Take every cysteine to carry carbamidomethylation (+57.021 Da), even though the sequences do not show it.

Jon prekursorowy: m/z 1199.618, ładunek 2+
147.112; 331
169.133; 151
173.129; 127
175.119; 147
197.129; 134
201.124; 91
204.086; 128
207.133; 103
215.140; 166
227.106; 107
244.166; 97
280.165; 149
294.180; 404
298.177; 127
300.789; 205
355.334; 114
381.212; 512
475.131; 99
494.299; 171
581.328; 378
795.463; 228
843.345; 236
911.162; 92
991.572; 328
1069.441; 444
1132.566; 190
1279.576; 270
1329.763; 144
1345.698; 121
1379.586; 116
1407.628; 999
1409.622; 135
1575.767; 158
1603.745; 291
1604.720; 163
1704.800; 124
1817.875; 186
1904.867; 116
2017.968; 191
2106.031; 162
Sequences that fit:
* (pyro)-QEESTERPEPIQPVTLSLSFK [90%]
Molecular formula: C106H168N26O37
Share of listed intensity explained: 75%
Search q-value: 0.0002
Protein: Selenocysteine-specific elongation factor (Eefsec, A0A8I6AN39)
Location: 549-569
Ion assignments:
147.112,y1
169.133,internal PV-CO
173.129,internal VT-CO
197.129,internal PV
201.124,internal VT
215.140,internal TL
280.165,internal PVT-H2O
294.180,y2
298.177,internal PVT
381.212,y3
494.299,y4
581.328,y5
795.463,y7
843.345,b7
991.572,y9
1069.441,b9
1279.576,b11
1329.763,y12
1407.628,b12
1575.767,a14
1603.745,b14
1704.800,b15
1817.875,b16
2017.968,b18

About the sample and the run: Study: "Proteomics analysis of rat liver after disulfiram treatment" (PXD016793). The sample derives from Rattus norvegicus. The sample: strain: Sprague-Dawley; material: liver; treatment: disulfiram; dose: 100 mg/kg body weight; medium: standard diet; time: 12 weeks. The digest was prepared with trypsin. Spectra were recorded on Q Exactive using HCD fragmentation.